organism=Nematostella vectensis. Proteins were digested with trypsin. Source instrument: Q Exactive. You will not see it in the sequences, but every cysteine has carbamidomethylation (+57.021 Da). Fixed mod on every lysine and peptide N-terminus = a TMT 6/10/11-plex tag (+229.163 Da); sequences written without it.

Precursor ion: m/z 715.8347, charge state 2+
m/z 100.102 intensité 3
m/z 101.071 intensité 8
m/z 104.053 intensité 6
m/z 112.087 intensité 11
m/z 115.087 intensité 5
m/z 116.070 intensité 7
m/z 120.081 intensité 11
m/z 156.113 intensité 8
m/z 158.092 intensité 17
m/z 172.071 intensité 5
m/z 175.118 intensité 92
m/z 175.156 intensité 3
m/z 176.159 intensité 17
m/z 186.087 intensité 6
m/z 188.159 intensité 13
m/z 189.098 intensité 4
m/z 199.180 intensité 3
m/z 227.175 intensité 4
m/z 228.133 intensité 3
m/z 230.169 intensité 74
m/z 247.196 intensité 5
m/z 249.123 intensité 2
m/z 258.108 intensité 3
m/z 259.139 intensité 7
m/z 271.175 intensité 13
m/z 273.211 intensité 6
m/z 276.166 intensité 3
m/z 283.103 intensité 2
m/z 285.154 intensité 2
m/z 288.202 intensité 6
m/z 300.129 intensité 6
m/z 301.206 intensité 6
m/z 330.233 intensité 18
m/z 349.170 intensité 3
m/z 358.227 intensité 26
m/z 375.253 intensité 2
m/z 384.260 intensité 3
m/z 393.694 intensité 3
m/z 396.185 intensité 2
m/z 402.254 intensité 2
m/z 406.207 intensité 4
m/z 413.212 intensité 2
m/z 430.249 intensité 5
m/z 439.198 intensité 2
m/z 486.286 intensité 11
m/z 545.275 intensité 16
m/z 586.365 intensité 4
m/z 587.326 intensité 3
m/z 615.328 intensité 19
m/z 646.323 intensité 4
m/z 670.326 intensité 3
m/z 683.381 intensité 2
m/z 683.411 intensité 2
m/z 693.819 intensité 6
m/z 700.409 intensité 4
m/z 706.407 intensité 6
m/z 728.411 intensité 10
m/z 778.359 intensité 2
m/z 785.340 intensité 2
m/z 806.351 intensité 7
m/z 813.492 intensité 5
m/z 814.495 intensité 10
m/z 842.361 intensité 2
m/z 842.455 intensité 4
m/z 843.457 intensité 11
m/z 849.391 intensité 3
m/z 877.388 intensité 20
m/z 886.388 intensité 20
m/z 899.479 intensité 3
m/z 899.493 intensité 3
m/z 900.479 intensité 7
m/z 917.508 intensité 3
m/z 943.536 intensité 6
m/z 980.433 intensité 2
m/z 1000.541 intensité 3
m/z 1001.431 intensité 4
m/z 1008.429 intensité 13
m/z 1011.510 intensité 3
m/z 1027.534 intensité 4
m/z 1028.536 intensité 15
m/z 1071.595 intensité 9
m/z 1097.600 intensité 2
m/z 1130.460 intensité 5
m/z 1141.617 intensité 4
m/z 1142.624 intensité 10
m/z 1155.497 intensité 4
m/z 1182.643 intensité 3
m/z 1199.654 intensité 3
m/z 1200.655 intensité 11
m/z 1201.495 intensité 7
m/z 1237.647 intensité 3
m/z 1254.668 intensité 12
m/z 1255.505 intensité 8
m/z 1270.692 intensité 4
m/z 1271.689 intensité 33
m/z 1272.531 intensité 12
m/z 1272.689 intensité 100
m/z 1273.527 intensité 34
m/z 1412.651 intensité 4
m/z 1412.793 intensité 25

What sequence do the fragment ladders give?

The neutral mass of the precursor (m/z 715.8347, 2+) is 1429.655 Da.

y series from the C-terminal end, starting value H2O + H+ (19.018):
y1 175.118: +156.100 = R
y2 276.166: +101.048 = T
y 785.340: +509.174 = a stretch of undetermined residues
y 886.388: +101.048 = T
y 1130.460: +244.072 = a gap consistent with D + E, or M(+15.99) + P
Last y -> MH+ (whole peptide): 300.20 = A with the terminal +229.16

b series read N-terminus first; origin at a proton (1.007):
b1 301.206: +300.199 = A with the terminal +229.16
b2 430.249: +129.043 = E
b3 545.275: +115.026 = D
b4 646.323: +101.048 = T
b5 806.351: +160.028 = C(+57.02)
b6 877.388: +71.037 = A
b7 1008.429: +131.041 = M
b8 1155.497: +147.068 = F
Spacing between the final b ion and MH+ minus water: 257.15 = a gap consistent with R + T

The peptide assignment is AEDTCAMFTR, for which the calculated mass is 1429.653 Da.

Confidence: 0.99
Interpreted peaks: imm M (104.05), imm R-NH3 (112.09), imm F (120.08), y1-NH3+ (158.09), y1+ (175.12), cleaved tag (230.17), y2-NH3+ (259.14), a1+ (273.21), y2+ (276.17), b1+ (301.21), a2+ (402.25), y3-NH3+ (406.21), b2+ (430.25), b3+ (545.28), b4+ (646.32), a5+ (778.36), y6+ (785.34), b5+ (806.35), a6+ (849.39), b6+ (877.39), y7+ (886.39), a7+ (980.43), b7+ (1008.43), y9+ (1130.46), b8+ (1155.50)